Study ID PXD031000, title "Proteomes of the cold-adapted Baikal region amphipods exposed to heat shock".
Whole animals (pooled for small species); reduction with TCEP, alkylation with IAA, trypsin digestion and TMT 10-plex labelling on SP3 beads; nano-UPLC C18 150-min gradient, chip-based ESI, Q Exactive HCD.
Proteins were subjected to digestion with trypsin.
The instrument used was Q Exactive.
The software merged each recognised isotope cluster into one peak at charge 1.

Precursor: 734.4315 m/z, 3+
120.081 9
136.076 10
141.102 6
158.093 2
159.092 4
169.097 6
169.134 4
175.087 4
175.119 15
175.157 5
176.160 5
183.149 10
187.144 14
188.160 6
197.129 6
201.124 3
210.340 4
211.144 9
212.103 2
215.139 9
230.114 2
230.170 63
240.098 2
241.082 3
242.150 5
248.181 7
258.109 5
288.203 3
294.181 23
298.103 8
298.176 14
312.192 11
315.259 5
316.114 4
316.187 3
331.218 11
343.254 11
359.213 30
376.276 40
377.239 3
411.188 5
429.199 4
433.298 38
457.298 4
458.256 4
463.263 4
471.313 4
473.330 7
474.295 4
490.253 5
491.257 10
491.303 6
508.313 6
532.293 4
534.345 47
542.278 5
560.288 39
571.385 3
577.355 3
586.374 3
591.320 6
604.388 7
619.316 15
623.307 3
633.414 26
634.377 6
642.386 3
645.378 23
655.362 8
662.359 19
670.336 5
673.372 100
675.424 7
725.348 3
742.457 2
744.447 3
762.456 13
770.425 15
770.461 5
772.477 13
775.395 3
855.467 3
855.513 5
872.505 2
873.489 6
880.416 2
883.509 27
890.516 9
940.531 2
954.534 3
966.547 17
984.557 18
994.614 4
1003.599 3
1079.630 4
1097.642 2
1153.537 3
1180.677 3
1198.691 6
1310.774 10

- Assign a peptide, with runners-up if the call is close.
  (+229.16)-EGGSIPITITLQEVTGK(+229.16)
Posterior probability: 99%

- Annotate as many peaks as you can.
  183.149 [int(IP-CO)]; 187.144 [int(IT-CO)]; 197.129 [int(IT-H2O)]; 201.124 [int(SI)]; 211.144 [int(IP)]; 215.139 [int(IT)]; 230.114 [int(QE-CO)]; 230.170 [tag ion]; 240.098 [int(QE-H2O)]; 242.150 [int(LQ)]; 258.109 [int(QE)]; 294.181 [int(PIT-H2O)]; 298.176 [int(SIP)]; 312.192 [int(PIT)]; 316.187 [int(TIT)]; 331.218 [a1]; 359.213 [b1]; 376.276 [y1]; 433.298 [y2]; 532.293 [a4]; 534.345 [y3]; 542.278 [b4-H2O]; 560.288 [b4]; 633.414 [y4]; 645.378 [a5]; 655.362 [b5-H2O]; 673.372 [b5]; 744.447 [y5-H2O]; 762.456 [y5]; 770.425 [b6]; 855.513 [a7]; 872.505 [y6-H2O]; 873.489 [y6-NH3]; 883.509 [b7]; 890.516 [y6]; 966.547 [b8-H2O]; 984.557 [b8]; 1003.599 [y7]; 1079.630 [b9-H2O]; 1097.642 [b9]; 1180.677 [b10-H2O]; 1198.691 [b10]

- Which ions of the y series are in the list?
  y1, y2, y3, y4, y5, y6 and y7.

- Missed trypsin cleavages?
  None present.